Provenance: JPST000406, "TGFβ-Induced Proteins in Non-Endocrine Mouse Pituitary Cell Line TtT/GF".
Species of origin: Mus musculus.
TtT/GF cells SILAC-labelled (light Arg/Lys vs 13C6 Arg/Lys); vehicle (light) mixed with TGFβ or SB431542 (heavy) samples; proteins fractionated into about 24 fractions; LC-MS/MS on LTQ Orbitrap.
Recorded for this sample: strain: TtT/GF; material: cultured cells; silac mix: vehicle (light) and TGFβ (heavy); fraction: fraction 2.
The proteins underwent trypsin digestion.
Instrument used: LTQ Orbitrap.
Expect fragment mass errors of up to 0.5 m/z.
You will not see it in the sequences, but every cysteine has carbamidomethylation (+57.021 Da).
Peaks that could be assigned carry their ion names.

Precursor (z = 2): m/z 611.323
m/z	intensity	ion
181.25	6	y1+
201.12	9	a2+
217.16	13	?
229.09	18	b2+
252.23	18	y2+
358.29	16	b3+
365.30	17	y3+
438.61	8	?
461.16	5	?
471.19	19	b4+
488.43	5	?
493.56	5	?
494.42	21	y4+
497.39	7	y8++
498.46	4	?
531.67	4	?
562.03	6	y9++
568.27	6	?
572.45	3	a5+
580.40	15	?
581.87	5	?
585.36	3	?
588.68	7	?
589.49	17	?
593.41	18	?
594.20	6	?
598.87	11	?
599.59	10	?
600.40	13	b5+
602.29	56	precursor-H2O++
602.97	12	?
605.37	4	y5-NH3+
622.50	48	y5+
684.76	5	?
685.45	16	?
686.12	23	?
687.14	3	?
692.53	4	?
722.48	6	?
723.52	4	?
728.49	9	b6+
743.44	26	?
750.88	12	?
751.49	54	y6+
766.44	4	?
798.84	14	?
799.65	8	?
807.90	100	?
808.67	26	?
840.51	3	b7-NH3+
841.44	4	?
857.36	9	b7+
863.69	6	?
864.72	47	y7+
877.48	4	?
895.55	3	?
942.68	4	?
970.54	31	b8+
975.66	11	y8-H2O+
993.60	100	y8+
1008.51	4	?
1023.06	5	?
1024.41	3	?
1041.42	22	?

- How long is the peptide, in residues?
  A total of 10 residues.

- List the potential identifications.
  VEELEQELAR[+6.0201]
Confidence in the match: 0.99
Competing matches: nothing close

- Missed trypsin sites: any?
  No missed sites.